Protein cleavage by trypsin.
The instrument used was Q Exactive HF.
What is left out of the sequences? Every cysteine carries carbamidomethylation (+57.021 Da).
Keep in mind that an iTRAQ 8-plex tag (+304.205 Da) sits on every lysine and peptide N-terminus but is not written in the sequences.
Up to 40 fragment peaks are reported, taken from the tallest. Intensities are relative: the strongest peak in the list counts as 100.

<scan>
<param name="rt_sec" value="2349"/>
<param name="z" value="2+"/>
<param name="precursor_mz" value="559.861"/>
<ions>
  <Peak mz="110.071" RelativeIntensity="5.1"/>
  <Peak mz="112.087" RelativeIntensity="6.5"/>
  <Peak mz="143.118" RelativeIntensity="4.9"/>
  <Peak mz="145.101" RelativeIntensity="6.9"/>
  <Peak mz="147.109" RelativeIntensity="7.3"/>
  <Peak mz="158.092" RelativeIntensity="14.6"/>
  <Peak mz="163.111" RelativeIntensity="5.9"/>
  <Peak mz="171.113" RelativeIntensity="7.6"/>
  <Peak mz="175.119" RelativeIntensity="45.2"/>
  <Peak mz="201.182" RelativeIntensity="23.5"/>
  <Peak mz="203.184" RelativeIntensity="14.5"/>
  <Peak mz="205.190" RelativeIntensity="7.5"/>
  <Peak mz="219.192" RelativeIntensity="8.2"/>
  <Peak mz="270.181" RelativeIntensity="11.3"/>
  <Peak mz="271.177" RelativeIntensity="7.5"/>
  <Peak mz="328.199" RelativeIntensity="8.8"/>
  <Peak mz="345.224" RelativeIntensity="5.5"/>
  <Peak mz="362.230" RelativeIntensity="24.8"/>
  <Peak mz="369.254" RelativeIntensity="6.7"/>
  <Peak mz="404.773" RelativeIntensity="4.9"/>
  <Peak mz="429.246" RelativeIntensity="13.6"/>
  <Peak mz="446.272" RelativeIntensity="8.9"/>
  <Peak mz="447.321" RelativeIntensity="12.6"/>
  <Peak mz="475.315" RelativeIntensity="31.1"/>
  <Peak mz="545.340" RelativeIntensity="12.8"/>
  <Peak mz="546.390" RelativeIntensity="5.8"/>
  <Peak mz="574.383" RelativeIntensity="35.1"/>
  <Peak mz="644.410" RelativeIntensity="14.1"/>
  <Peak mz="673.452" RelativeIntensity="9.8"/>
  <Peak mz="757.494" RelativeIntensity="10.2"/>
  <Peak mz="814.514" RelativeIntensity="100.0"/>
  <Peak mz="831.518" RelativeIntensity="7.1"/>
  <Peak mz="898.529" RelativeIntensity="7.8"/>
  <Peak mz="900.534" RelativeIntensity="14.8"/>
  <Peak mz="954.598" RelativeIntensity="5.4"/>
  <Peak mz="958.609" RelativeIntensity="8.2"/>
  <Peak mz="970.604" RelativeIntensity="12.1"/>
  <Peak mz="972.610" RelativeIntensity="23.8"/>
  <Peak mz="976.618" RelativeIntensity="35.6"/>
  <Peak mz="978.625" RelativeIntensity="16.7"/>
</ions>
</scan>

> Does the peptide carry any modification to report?
Negative.

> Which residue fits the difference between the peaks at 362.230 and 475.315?
Gap 113.085: leucine or isoleucine (L/I), residue mass 113.084.

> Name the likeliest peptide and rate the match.
GLVVTGLR (very high, 99%)

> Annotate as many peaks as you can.
112.09 is imm R-NH3, 143.12 is internal GL-CO, 158.09 is y1-NH3+, 171.11 is internal GL, 175.12 is y1+, 271.18 is y2-NH3+, 328.20 is y3-NH3+, 345.22 is y3+, 362.23 is b1+, 429.25 is y4-NH3+, 446.27 is y4+, 447.32 is a2+, 475.32 is b2+, 545.34 is y5+, 546.39 is a3+, 574.38 is b3+, 644.41 is y6+, 673.45 is b4+, 757.49 is y7+, 831.52 is b6+